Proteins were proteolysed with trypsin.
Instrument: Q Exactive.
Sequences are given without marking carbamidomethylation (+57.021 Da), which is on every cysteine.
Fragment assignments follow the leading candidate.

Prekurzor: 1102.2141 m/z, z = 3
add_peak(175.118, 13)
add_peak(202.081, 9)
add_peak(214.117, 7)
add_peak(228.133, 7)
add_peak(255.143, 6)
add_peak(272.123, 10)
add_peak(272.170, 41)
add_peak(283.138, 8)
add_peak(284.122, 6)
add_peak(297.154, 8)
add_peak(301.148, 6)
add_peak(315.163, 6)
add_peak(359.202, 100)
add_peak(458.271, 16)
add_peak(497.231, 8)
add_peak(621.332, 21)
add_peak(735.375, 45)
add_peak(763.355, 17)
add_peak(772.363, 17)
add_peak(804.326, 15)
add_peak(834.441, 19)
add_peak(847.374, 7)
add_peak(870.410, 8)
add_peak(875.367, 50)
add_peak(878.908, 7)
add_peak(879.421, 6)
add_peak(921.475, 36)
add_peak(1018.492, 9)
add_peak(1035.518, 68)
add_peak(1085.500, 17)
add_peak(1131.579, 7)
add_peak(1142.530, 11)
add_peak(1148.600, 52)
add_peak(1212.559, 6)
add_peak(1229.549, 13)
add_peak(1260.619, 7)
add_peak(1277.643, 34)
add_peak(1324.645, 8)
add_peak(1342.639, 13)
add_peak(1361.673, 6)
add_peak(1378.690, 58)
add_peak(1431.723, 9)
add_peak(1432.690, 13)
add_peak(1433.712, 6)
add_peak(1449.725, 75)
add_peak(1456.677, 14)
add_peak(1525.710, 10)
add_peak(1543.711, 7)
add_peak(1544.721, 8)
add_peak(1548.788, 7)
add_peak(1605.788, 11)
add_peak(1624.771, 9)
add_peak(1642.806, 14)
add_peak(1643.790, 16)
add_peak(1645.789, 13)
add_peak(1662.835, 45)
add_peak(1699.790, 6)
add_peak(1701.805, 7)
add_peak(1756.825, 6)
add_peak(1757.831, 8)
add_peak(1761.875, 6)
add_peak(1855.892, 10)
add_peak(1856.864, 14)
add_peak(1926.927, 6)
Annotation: {"y1": 175.118, "internal NS": 202.081, "internal VN": 214.117, "internal LN": 228.133, "y2-NH3": 255.143, "b3": 272.123, "y2": 272.170, "internal NSV-H2O": 283.138, "internal SLN-H2O": 297.154, "internal NSV": 301.148, "internal SLN": 315.163, "y3": 359.202, "y4": 458.271, "y5": 621.332, "y6": 735.375, "b15-H2O^2": 763.355, "b15^2": 772.363, "b7": 804.326, "y7": 834.441, "a8": 847.374, "b18-NH3^2": 870.410, "b8": 875.367, "b18^2": 878.908, "y8": 921.475, "y9-NH3": 1018.492, "y9": 1035.518, "b10": 1085.500, "y10-NH3": 1131.579, "b11": 1142.530, "y10": 1148.600, "b12": 1229.549, "y11-NH3": 1260.619, "y11": 1277.643, "b13": 1342.639, "y12-NH3": 1361.673, "y12": 1378.690, "y13-H2O": 1431.723, "y13-NH3": 1432.690, "y13": 1449.725, "b14": 1456.677, "b15-H2O": 1525.710, "b15": 1543.711, "b15 13C": 1544.721, "y14": 1548.788, "b16-H2O": 1624.771, "y16": 1662.835, "b17": 1699.790, "b18": 1756.825, "b18 13C": 1757.831, "b19": 1855.892, "b20": 1926.927}
Ranking:
1. AAEYMTHAPLGSLNSVGGVATEINSVNYVSPR 99%
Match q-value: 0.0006; Neutral mass: 3303.620 Da; Order not shown by the fragments: A1-E3, Y4-H7, P9-L10